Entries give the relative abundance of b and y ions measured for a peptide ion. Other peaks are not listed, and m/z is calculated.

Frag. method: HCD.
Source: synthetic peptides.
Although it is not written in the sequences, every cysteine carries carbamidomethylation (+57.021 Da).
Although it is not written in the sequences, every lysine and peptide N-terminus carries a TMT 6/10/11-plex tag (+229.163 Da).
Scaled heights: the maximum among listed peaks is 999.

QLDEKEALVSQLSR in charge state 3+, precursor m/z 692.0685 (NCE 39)
175.119 683 y1
262.151 105 y2
358.229 631 b1
375.235 53 y3
471.313 158 b2
536.824 105 b5++
586.340 736 b3
590.326 210 y5
601.345 368 b6++
636.864 526 b7++
680.411 210 y10++
689.394 158 y6
693.406 999 b8++
715.382 158 b4
742.940 210 b9++
744.933 473 y11++
786.456 105 b10++
802.446 210 y12++
850.485 105 b11++
858.988 158 y13++
873.515 263 y8
950.543 210 b13++
1002.558 105 y9

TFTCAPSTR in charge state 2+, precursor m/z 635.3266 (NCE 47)
175.119 999 y1
266.148 20 y5++
276.167 170 y2
331.218 599 b1
363.199 40 y3
460.251 340 y4
478.286 350 b2
531.289 140 y5
579.334 340 b3
691.319 90 y6
739.365 380 b4
792.367 80 y7
810.402 150 b5
939.435 70 y8
1095.534 20 b8

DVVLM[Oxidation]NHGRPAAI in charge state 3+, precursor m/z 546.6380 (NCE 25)
361.209 333 y7++
527.781 666 b7++
543.334 333 b3
584.352 999 y6
656.418 333 b4

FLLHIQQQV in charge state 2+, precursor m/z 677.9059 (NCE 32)
118.086 20 y1
246.145 140 y2
370.736 939 b4++
374.203 120 y3
377.239 90 b1
427.279 310 b5++
490.323 240 b2
491.308 999 b6++
502.262 80 y4
555.337 969 b7++
603.407 749 b3
615.346 20 y5
619.366 659 b8++
740.466 849 b4
752.405 50 y6
853.550 430 b5
865.489 10 y7
981.608 230 b6
1109.667 50 b7

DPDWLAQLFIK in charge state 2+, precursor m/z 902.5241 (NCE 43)
345.197 999 b1
376.276 539 y1
442.250 40 b2
489.360 200 y2
557.277 879 b3
636.428 200 y3
743.356 310 b4
749.512 110 y4
856.440 200 b5
877.571 40 y5
927.477 160 b6
948.608 80 y6
1055.536 130 b7
1061.692 20 y7
1168.620 40 b8
1247.771 10 y8

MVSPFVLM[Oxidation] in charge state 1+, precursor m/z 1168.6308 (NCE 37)
166.053 60 y1
279.137 80 y2
361.211 899 b1
378.206 10 y3
460.279 839 b2
547.311 999 b3
622.327 30 y5
644.364 50 b4
791.432 669 b5
890.501 350 b6
1003.585 80 b7